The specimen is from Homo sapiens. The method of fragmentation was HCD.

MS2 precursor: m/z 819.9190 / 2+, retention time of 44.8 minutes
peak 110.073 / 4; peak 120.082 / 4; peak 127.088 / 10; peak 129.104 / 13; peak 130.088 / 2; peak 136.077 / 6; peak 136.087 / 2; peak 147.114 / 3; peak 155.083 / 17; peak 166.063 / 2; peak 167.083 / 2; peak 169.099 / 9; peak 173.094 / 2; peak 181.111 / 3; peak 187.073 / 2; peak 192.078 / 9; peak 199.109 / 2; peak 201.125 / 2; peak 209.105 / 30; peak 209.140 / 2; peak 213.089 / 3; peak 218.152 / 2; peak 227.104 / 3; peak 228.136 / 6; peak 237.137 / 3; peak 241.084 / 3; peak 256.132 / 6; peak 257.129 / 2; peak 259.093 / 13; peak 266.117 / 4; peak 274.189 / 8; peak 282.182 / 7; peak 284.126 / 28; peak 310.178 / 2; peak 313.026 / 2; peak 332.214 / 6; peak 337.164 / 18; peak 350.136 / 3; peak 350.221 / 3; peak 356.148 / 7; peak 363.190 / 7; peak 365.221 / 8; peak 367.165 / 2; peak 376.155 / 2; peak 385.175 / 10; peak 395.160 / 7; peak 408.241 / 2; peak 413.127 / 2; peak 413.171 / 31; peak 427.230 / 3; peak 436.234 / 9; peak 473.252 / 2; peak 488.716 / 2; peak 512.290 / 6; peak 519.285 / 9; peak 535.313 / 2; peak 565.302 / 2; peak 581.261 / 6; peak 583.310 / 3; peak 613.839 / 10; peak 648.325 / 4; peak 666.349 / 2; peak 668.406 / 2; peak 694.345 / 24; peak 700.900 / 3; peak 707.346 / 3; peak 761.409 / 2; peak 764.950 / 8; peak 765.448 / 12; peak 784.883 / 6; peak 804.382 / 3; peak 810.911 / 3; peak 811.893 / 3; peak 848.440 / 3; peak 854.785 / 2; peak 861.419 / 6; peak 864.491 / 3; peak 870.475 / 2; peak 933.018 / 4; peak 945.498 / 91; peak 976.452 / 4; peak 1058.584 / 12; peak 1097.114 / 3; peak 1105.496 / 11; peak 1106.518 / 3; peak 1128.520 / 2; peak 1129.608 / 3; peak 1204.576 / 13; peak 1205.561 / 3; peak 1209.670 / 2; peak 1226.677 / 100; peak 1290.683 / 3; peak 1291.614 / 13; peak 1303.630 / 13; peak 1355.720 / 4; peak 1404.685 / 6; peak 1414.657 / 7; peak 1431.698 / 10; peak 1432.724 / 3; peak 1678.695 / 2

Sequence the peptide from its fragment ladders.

Precursor m/z = 819.9190, charge = 2+, neutral mass = 1637.823 Da.

y ladder (C-terminus first), start = water + proton (19.018):
y1 147.114: +128.096 = K
y3 363.190: +216.076 = a gap consistent with D + T, or E + S
y ion 519.285: +156.095 = a gap consistent with R, or G + V
y ion 648.325: +129.040 = E
y ion 761.409: +113.084 = L/I
y ion 848.440: +87.031 = S
y ion 945.498: +97.058 = P
y ion 1058.584: +113.086 = L/I
y ion 1129.608: +71.024 = A
y ion 1226.677: +97.069 = P
y ion 1355.720: +129.043 = E
Between the last y ion and the whole peptide (MH+): 283.11 = a gap, left open

The b-ion series, read from the N-terminus, with a start of 1.007 (one proton):
b2 155.083: +154.076 = a gap consistent with G + P
b3 284.126: +129.043 = E
b4 413.171: +129.045 = E
b6 581.261: +168.090 = a gap consistent with A + P
b7 694.345: +113.084 = L/I

Combined: {154.076}EEPALPSLE{156.095}{216.076}K. These steps give only the mass of each gap. Read L as L or I.

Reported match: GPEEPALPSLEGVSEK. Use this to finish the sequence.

154.076 Da is GP, whose residues add up to 154.074.
156.095 Da is GV, whose residues add up to 156.090.
216.076 Da is SE, whose residues add up to 216.075.
Total: 1637.815 Da calculated, 1637.823 Da from the precursor.

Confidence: very high
Labelled peaks: 1226.677 (y(12)), 945.498 (y(9)), 413.171 (b(4)), 284.126 (b(3)), 694.345 (b(7)), 155.083 (b(2)), 259.093 (internal-EE), 129.104 (y(1)-H2O), 1058.584 (y(10)), 385.175 (a(4)), 127.088 (a(2)), 613.839 (y(12)++), 519.285 (y(5)), 169.099 (internal-PA), 363.190 (y(3)), 282.182 (internal-PAL), 356.148 (internal-PEE), 395.160 (b(4)-H2O), 581.261 (b(6)), 256.132 (a(3)), 1355.720 (y(13)), 266.117 (b(3)-H2O), 648.325 (y(6)), 848.440 (y(8)), 810.911 (p-H2O++), 1129.608 (y(11)), 583.310 (internal-PSLEGV), 241.084 (internal-EE-H2O), 147.114 (y(1)), 227.104 (internal-PE), 199.109 (internal-PE-CO), 666.349 (a(7)), 473.252 (y(9)++), 761.409 (y(7)), 130.088 (y(1)-NH3), 187.073 (internal-EG), 201.125 (internal-SL)